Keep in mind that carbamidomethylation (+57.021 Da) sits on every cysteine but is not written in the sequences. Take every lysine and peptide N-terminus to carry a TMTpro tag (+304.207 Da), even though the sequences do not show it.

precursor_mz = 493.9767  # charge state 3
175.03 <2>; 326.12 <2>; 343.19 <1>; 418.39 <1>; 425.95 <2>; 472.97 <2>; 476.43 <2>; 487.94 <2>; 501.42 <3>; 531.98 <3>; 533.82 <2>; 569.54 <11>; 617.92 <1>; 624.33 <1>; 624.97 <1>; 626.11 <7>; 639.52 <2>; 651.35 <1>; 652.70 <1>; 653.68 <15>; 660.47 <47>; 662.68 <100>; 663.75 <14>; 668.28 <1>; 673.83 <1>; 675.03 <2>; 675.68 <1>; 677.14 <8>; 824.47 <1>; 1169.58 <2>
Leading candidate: LKESAPAR
P(correct): 90%
Elemental formula: C53[13C]14H116N14[15N]4O18 | Calculated mass: 1478.9066 Da | Precursor error: +1.1 ppm | Matched intensity: 15% | Cleavages seen: 4 of 7 | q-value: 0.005 | Observed mass: 1478.908 Da
Peak identities:
175.03 <2> ?; 326.12 <2> y3-NH3; 343.19 <1> ?; 418.39 <1> ?; 425.95 <2> ?; 472.97 <2> ?; 476.43 <2> ?; 487.94 <2> ?; 501.42 <3> y5; 531.98 <3> y7++; 533.82 <2> ?; 569.54 <11> b5++; 617.92 <1> ?; 624.33 <1> ?; 624.97 <1> ?; 626.11 <7> ?; 639.52 <2> ?; 651.35 <1> ?; 652.70 <1> ?; 653.68 <15> b7++; 660.47 <47> ?; 662.68 <100> ?; 663.75 <14> ?; 668.28 <1> ?; 673.83 <1> ?; 675.03 <2> ?; 675.68 <1> ?; 677.14 <8> ?; 824.47 <1> ?; 1169.58 <2> ?

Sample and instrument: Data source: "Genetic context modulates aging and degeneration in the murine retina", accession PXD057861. Sample from Mus musculus. Conditions of this sample: material: retina; mixed conditions: nine mouse strains at 4, 12 and 18 months, both sexes, plus pooled carrier channel. Proteins were proteolysed with trypsin. Instrument used: Orbitrap Eclipse. Fragmentation used: CID. Fragment masses are of low resolution, good to about 0.5 m/z.